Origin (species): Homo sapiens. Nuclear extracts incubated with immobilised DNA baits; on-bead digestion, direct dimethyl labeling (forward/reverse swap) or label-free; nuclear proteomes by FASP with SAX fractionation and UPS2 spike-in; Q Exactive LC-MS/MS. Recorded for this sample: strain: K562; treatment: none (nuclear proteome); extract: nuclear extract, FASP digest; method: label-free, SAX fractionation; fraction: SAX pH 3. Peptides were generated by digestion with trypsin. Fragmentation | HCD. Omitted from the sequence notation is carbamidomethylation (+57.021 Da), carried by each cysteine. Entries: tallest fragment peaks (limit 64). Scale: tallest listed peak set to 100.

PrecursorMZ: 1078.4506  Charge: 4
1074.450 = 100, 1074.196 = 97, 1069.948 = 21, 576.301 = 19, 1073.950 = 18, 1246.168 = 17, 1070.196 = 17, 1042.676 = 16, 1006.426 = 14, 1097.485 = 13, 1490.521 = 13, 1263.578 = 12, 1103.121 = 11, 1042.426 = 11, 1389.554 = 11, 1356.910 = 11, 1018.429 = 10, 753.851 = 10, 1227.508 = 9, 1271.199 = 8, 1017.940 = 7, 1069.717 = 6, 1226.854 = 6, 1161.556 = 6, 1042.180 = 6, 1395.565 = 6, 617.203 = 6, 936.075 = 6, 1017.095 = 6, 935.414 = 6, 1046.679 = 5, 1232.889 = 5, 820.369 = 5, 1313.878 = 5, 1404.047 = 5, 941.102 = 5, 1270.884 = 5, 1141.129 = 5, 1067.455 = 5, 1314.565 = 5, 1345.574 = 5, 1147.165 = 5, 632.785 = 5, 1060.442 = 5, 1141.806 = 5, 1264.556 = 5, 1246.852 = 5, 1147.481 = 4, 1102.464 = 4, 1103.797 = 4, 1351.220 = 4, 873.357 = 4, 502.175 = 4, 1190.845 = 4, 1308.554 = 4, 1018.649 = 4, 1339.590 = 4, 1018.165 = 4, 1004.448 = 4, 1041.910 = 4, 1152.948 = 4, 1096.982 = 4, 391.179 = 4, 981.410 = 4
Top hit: NEEEDQKEDEEDQNEEKGEAGKEDKDEKGEEDGKEDK [highly likely]
Monoisotopic mass: 4309.7862 Da
Precursor error: -3.0 ppm
Matched intensity: 50%
Backbone bonds with an ion: 13 of 36
Protein: High mobility group nucleosome-binding domain-containing protein 5 (HMGN5, P82970)
Position in protein: 125-161
Neutral mass: 4309.773 Da
Fragment matches:
mz,ion
391.18,y3
502.18,b4
576.30,y5
617.20,b5
753.85,y13(2+)
820.37,y7
873.36,b7
941.10,y25(3+)
1006.43,y9
1073.95,prec-18(4+)
1074.20,prec-17(4+)
1074.45,prec-17(4+)+i
1096.98,y20(2+)
1102.46,b28(3+)
1103.80,y29(3+)
1152.95,b19(2+)
1263.58,y11
1490.52,b12